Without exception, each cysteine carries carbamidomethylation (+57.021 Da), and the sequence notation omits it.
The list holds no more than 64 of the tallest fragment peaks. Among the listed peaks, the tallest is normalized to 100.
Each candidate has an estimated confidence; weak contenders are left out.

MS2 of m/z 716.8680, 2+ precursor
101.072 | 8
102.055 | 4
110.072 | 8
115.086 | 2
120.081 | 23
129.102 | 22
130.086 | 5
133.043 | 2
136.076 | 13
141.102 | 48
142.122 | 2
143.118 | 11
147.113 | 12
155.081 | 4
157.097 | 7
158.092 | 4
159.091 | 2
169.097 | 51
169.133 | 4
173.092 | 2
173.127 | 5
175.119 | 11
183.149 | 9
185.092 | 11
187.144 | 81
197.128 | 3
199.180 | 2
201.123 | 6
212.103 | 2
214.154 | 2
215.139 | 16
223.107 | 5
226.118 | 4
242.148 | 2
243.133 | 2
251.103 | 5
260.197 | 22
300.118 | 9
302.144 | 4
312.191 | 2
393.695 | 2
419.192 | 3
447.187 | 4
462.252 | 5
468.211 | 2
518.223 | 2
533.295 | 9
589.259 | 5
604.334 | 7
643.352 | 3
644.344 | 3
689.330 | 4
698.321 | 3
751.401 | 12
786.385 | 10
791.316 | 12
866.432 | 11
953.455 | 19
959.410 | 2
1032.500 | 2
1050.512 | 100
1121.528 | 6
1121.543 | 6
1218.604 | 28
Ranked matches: {"TIPAPSDFAASDLK": "99%"}
Modifications: none
Chemical formula: C64H101N15O22
Monoisotopic mass: 1431.7246 Da
Matched intensity: 75%
Backbone bonds with an ion: 11 of 13
Protein's organism: Verticillium dahliae
Residues whose order the peaks leave open: T1-I2, S11-D12
Assignments:
* 147.113 = y1
* 260.197 = y2
* 462.252 = y4
* 533.295 = y5
* 604.334 = y6
* 751.401 = y7
* 866.432 = y8
* 953.455 = y9
* 1050.512 = y10
* 1121.543 = y11
* 1218.604 = y12
* 215.139 = b2
* 312.191 = b3
* 129.102 = y1-H2O
* 130.086 = y1-NH3
* 1032.500 = y10-H2O
* 197.128 = b2-H2O
* 187.144 = a2
* 141.102 = int. PA-CO
* 157.097 = int. PS-CO
* 169.097 = int. PA
* 185.092 = int. PS
* 300.118 = int. PSD
* 447.187 = int. PSDF
* 468.211 = int. PAPSD
* 518.223 = int. PSDFA
* 589.259 = int. PSDFAA
* 120.081 = immonium F

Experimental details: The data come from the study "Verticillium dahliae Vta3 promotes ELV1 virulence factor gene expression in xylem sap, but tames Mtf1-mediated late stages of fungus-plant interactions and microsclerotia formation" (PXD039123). The biological material was derived from Verticillium dahliae JR2. Conditions of this sample: strain: JR2; material: mycelium; medium: potato dextrose medium; time: 5 days growth; extract: GFP-Trap pull-down eluate. enzyme=trypsin. For these measurements the instrument was Q Exactive HF. Where isotope peaks gave a fragment's charge, it was converted to its singly charged m/z.